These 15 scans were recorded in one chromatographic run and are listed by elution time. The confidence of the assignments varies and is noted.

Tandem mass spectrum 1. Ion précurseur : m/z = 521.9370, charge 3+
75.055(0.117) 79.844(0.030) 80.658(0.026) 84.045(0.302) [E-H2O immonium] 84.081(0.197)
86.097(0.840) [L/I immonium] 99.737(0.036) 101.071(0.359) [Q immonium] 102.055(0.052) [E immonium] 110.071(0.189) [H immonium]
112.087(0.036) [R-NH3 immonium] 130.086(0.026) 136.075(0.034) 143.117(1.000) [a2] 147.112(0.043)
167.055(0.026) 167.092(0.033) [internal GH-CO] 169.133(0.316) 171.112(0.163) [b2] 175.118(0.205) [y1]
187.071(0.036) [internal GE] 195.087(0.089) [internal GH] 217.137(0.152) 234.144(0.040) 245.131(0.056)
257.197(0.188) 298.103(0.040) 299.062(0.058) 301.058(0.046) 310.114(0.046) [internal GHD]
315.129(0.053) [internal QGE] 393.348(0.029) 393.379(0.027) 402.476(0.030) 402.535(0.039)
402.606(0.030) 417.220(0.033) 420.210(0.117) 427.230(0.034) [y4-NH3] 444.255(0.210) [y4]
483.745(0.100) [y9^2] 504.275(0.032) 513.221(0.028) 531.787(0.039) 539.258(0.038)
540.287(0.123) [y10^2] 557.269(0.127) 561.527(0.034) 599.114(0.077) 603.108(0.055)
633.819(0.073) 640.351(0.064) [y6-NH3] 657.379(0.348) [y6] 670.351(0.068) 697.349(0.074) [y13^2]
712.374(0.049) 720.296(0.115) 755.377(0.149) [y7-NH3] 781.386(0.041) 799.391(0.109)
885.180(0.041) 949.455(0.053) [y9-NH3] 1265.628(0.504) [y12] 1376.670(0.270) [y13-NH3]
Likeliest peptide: GIQGEIGHDGRP(+15.99)GVR
Assignment confidence: 70%

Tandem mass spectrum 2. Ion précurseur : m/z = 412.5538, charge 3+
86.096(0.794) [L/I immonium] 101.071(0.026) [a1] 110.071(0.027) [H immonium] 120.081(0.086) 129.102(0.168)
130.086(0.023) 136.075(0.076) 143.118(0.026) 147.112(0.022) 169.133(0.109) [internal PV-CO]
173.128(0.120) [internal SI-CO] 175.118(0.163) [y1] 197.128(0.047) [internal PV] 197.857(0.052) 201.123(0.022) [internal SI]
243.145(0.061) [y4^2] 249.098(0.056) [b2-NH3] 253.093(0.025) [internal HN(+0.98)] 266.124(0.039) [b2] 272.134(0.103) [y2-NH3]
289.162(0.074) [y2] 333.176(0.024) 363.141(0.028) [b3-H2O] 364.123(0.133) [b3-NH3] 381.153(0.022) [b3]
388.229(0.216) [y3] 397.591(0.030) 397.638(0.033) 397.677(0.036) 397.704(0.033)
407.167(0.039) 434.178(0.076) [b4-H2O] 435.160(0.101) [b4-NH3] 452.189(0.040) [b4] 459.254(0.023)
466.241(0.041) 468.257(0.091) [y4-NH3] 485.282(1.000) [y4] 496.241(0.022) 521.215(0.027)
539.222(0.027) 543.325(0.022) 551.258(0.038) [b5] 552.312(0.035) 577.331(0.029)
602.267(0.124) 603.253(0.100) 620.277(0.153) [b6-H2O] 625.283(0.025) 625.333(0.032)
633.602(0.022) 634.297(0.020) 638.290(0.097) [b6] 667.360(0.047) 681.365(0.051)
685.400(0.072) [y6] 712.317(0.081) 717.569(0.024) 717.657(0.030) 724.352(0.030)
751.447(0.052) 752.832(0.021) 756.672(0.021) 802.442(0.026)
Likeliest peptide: QHN(+0.98)AVSIPVNR
Assignment confidence: 98%

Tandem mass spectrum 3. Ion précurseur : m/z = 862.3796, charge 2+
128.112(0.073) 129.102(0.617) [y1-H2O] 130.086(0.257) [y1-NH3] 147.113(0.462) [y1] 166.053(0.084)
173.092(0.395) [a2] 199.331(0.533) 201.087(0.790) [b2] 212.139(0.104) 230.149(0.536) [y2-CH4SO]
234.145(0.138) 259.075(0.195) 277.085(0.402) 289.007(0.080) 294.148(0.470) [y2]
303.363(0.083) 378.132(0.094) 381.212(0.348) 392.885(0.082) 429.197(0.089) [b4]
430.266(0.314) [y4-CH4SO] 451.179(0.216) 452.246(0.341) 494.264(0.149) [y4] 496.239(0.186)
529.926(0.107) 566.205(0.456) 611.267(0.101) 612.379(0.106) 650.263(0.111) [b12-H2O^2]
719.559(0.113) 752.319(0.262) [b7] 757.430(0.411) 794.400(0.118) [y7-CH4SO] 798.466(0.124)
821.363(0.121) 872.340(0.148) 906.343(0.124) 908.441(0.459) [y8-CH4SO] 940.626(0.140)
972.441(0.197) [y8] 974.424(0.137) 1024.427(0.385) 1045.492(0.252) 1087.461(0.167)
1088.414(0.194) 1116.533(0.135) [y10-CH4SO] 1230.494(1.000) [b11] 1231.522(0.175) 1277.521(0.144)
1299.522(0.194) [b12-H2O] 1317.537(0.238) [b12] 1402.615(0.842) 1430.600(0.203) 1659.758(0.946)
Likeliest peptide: AELDDAHNQVDSIM(+15.99)K with a sodium ion in place of a proton (+21.982 Da); the site is not settled
Assignment confidence: 90%

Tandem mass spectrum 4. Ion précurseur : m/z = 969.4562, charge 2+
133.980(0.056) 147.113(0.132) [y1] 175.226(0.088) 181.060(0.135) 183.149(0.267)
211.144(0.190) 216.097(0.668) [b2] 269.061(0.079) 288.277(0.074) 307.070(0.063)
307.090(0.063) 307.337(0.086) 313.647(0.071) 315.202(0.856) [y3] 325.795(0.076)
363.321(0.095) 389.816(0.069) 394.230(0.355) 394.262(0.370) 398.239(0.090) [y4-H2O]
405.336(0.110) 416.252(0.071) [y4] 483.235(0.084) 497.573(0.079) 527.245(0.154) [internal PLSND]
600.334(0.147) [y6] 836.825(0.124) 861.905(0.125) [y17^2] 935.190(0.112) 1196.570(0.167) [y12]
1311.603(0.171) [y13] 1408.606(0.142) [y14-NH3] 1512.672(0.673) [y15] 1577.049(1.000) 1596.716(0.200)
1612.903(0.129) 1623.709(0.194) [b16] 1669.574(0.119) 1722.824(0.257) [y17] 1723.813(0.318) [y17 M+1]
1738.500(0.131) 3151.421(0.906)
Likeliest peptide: SQPLSNDSAVESTPSTPAK with a sodium ion in place of a proton (+21.982 Da) (unlocalised)
Assignment confidence: 40%

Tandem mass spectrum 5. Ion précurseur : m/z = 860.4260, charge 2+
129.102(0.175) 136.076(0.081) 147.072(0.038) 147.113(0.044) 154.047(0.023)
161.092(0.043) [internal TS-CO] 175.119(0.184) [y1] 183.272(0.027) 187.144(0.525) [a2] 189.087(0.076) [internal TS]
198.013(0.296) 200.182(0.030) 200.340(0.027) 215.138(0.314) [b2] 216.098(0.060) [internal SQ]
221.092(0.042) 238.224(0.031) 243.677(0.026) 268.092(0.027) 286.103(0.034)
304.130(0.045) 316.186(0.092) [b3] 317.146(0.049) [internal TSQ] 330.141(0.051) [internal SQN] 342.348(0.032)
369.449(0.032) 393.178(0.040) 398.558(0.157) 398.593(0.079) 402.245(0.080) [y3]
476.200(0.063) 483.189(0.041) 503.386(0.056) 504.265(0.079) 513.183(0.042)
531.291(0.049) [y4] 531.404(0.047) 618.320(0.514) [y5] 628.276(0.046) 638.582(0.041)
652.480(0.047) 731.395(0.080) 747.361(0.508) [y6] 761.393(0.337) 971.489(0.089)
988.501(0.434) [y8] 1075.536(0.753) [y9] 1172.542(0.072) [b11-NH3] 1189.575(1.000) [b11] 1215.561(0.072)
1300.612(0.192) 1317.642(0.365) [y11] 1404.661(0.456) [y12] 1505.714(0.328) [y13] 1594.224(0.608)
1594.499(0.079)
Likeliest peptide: TLTSQNSQLESENLR
Assignment confidence: 99%

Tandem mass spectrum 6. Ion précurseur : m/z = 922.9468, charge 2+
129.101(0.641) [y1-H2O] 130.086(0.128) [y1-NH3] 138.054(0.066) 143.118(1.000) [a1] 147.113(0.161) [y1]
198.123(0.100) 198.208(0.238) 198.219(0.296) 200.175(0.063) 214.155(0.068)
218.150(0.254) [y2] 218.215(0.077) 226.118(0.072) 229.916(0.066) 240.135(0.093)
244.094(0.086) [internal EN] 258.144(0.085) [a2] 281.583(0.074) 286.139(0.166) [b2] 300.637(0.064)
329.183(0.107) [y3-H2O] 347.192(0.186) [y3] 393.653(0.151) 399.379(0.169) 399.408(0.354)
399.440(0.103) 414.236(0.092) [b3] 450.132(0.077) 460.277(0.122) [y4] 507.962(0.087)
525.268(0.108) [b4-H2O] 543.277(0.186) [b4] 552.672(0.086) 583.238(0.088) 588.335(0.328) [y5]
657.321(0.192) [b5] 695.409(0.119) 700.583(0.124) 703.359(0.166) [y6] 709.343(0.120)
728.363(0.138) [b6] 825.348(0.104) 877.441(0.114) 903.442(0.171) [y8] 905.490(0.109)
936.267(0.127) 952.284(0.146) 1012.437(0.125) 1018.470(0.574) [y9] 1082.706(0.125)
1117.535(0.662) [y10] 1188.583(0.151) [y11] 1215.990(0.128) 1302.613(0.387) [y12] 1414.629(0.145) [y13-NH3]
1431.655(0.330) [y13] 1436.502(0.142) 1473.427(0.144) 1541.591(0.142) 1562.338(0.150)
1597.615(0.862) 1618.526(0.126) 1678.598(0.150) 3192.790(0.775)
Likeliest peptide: (+57.02)-LDKENAVDEADQLEAK
Assignment confidence: 75%

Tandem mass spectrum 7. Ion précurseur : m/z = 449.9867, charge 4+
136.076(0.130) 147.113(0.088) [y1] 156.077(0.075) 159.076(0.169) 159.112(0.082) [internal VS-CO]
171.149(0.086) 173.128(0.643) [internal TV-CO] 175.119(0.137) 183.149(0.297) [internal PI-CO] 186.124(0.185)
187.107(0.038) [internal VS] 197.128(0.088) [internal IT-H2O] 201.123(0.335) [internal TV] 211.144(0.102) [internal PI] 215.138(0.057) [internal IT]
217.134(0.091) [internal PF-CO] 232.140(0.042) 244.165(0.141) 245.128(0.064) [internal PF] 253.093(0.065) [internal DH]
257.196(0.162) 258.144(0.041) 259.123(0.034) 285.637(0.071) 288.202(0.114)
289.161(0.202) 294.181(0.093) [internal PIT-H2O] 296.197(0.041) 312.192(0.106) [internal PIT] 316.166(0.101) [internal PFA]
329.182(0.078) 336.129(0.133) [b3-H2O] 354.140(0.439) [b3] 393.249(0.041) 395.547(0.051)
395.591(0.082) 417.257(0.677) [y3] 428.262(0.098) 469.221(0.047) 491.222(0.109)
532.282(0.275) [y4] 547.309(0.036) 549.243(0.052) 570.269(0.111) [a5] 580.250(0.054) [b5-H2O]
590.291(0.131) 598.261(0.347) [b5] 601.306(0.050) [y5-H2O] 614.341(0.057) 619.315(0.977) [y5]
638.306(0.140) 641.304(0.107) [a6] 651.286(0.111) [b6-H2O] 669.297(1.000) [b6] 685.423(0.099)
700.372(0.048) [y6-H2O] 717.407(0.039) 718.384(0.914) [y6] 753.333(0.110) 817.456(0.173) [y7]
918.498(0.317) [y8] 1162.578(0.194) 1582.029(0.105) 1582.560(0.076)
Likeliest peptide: TDHPFAPITVVSN(+0.98)NRK
Assignment confidence: 98%

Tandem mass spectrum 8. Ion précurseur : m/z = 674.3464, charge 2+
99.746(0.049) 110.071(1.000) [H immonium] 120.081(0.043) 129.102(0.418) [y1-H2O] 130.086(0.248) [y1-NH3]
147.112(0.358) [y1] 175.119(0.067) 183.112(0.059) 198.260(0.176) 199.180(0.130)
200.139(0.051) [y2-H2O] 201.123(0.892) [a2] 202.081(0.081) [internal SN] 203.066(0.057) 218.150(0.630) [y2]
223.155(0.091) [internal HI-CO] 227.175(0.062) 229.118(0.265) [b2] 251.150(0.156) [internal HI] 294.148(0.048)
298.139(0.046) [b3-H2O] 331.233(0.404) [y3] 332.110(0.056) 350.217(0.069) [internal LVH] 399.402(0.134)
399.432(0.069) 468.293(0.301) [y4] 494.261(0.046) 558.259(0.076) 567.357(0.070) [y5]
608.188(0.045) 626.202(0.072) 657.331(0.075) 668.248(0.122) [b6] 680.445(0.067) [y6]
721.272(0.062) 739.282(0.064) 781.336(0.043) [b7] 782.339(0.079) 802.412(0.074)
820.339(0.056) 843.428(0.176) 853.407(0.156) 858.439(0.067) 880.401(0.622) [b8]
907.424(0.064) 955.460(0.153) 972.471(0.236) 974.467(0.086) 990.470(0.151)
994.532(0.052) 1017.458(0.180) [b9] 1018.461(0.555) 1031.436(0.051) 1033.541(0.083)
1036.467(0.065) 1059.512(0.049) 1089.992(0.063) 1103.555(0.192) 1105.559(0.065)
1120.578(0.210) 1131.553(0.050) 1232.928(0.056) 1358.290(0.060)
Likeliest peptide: DLSNTDLVHIAK + a sodium ion in place of a proton (+21.982 Da) (site open)
Assignment confidence: 90%

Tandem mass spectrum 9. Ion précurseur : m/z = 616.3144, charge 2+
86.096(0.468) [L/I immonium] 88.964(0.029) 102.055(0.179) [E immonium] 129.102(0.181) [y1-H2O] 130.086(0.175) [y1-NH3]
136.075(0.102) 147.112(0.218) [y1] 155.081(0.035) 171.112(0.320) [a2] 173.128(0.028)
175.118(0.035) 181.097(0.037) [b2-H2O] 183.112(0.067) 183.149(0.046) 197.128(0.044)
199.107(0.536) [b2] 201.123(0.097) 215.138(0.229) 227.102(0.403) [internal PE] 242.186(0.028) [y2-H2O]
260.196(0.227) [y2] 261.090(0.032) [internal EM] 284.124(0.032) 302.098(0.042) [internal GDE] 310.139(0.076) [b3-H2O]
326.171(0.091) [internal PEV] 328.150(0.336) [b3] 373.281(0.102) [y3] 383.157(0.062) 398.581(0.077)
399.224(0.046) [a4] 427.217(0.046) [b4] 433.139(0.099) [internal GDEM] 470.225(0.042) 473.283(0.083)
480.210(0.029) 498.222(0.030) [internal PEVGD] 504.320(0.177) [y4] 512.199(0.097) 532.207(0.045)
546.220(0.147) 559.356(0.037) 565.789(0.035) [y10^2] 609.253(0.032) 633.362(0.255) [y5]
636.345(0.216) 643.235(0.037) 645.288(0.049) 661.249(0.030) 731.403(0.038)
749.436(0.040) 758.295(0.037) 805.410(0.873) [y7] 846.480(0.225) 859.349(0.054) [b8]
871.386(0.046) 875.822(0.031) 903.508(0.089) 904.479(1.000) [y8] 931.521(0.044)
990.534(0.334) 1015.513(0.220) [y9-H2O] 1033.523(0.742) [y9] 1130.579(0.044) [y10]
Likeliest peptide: TPEVGDEMLLK
Assignment confidence: 99%

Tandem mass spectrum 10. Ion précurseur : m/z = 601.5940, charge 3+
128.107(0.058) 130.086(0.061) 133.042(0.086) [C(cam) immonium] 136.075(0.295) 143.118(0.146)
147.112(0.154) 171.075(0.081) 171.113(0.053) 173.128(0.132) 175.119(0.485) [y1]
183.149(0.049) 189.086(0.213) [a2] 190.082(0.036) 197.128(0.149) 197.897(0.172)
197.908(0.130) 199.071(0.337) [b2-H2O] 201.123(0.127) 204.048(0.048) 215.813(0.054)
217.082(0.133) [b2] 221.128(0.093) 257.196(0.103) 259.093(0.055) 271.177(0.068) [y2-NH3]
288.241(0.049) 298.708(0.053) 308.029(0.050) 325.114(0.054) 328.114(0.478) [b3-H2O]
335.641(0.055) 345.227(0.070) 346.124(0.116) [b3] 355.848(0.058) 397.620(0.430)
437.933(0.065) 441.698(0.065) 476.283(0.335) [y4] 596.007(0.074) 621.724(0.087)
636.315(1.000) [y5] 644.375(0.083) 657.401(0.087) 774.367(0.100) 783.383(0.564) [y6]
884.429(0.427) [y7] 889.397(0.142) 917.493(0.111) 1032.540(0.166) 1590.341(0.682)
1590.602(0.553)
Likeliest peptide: DTEIQN(+0.98)GC(+57.02)TFC(+57.02)STIR
Assignment confidence: 85%

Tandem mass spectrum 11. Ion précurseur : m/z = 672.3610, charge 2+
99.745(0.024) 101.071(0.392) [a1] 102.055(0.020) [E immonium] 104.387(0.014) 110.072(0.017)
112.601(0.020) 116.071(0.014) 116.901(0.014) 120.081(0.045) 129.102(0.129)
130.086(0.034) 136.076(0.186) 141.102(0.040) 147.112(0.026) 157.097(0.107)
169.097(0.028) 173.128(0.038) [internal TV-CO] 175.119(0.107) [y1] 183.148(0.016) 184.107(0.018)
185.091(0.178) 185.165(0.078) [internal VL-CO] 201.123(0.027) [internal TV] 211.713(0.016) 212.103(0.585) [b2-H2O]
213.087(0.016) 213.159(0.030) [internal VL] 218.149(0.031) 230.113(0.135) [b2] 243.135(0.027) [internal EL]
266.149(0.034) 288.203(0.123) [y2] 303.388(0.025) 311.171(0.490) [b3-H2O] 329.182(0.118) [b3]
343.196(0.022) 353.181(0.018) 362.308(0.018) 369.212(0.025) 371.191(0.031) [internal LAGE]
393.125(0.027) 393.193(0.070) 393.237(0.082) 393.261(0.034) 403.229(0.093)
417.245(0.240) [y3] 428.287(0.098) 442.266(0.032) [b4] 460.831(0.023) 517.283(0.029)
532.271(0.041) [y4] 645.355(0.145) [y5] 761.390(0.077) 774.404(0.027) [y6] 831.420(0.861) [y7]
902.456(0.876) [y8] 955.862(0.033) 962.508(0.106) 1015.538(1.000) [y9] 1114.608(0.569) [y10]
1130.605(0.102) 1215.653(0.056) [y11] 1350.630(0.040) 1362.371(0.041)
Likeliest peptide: (+57.02)-ATVLAGELDELR
Assignment confidence: 85%

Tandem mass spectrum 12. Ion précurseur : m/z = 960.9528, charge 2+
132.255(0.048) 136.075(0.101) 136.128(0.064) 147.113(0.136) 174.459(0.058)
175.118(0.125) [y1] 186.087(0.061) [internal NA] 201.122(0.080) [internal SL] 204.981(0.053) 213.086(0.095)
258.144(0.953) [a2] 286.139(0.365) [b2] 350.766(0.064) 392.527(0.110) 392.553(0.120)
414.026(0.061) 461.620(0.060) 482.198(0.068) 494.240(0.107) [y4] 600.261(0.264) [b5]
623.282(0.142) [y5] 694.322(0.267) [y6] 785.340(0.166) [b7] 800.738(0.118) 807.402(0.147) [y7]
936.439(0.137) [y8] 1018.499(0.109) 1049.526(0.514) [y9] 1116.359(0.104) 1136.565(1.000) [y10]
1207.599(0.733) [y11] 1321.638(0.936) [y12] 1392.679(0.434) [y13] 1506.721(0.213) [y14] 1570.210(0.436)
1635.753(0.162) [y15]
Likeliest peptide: (+57.02)-DLENANASLELAETSMR
Assignment confidence: 50%
Competing matches: D(+57.02)LENANASLELAETSMR [10%]
Too few site-determining ions to place the modification firmly.

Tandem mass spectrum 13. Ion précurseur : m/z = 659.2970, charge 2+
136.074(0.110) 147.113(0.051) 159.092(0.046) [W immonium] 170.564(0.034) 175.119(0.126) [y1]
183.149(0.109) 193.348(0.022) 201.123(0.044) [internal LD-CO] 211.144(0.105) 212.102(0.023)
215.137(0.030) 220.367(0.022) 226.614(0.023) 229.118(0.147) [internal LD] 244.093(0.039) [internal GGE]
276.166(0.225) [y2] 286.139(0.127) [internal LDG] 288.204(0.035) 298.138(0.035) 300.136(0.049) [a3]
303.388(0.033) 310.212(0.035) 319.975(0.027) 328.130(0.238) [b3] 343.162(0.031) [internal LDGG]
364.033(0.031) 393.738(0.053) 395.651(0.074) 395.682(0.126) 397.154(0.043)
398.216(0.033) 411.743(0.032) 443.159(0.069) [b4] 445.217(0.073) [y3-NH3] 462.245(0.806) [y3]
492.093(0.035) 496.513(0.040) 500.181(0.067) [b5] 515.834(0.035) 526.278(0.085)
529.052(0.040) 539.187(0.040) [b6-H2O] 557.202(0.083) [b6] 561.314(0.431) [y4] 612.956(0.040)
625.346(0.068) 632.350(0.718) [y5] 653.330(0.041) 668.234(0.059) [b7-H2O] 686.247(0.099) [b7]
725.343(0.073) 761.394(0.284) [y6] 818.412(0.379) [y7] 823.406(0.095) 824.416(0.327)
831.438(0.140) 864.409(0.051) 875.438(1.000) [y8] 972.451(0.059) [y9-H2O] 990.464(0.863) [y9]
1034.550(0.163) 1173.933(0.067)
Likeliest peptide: C(+39.99)ALDGGEAVWTR
Assignment confidence: 70%

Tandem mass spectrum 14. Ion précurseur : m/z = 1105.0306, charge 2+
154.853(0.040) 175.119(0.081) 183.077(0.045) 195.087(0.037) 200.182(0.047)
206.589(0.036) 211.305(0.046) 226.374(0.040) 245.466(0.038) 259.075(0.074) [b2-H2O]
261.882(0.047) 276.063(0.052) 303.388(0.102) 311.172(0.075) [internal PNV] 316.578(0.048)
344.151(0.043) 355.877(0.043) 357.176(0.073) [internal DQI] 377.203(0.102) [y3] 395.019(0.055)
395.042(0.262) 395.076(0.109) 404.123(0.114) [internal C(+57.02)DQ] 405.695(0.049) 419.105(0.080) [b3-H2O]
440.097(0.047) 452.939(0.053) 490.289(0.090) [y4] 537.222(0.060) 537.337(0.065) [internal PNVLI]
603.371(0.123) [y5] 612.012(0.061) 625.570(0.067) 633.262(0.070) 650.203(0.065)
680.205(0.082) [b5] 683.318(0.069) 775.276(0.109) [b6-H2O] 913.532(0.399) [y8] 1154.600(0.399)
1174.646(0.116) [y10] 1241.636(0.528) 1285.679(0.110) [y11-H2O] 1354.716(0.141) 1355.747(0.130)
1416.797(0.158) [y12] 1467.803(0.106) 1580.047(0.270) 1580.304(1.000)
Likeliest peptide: EM(+15.99)C(+57.02)DQIIQ(+0.98)FNPNVLITEK
Assignment confidence: 80%

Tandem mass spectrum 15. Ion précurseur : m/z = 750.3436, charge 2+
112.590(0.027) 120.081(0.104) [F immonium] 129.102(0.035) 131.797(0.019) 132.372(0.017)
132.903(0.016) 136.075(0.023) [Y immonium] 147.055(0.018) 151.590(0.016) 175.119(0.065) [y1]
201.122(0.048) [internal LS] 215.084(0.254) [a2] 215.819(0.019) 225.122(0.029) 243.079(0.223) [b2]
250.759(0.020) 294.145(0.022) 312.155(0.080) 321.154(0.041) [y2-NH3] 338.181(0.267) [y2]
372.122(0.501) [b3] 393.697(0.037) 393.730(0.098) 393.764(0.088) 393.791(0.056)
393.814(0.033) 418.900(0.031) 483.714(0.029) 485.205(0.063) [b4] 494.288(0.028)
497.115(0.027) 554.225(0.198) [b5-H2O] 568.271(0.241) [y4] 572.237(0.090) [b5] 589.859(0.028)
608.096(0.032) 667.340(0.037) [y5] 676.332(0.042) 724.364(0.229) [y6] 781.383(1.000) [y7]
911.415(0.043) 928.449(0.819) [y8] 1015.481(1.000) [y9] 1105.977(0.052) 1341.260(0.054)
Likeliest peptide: C(+39.99)VELSFGGVTEYR
Assignment confidence: 75%

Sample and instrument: Sample origin: Schistosoma mansoni. Recorded for this sample: material: esophageal fragment of adult worm; time: adult, 45 days after mouse infection. Peptides were produced with trypsin as the protease. The measurements were made on Q Exactive HF.